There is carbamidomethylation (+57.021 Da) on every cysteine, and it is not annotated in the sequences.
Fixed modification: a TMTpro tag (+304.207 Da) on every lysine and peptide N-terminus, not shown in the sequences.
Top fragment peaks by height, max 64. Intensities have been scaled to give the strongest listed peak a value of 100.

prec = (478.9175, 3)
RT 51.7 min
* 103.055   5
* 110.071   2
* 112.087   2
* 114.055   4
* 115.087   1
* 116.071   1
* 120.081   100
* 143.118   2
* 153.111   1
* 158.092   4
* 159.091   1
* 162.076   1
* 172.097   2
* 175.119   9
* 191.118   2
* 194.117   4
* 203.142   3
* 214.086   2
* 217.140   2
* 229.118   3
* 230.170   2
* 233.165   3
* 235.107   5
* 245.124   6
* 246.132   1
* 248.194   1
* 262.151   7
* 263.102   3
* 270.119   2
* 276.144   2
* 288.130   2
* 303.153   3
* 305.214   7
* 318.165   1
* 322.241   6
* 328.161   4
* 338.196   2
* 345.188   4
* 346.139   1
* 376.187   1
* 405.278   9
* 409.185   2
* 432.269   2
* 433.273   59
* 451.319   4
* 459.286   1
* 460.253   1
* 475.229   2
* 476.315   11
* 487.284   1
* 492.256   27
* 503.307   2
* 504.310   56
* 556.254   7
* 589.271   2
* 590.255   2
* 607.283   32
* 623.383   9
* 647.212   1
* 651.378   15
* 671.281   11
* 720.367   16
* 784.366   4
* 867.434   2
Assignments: {"y1": 175.119, "y2": 262.151, "y3": 409.185, "y4": 556.254, "y5": 671.281, "y6": 784.366, "b1": 433.273, "b2": 504.310, "b3": 651.378, "y1-NH3": 158.092, "y2-NH3": 245.124, "y3-CH4SO": 345.188, "y4-CH4SO": 492.256, "y4-NH3(2+)": 270.119, "y5-CH4SO": 607.283, "y6-CH4SO": 720.367, "y7-CH4SO": 867.434, "b2-NH3": 487.284, "a1": 405.278, "a2": 476.315, "a3": 623.383, "int ID": 229.118, "int DF-CO": 235.107, "int DF": 263.102, "int FID": 376.187, "imm R-NH3": 112.087, "imm F": 120.081, "cleaved tag": 305.214}
Possible peptides:
  QAFIDFM(+15.99)SR (0.99)
PTMs: oxidation on M7; Calculated mass: 1433.7298 Da; Precursor mass error: +0.6 ppm; Cleavages seen: 8 of 8; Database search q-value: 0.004; Neutral mass: 1433.731 Da

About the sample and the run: Biological source: Homo sapiens. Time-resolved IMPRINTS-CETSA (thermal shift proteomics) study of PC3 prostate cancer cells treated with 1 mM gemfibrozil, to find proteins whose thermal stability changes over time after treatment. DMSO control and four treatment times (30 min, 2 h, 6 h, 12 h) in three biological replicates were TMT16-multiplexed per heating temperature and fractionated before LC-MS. Sample details: strain: PC3; fraction: 18. Digestion: trypsin. MS instrument: Q Exactive | fragmentation: HCD.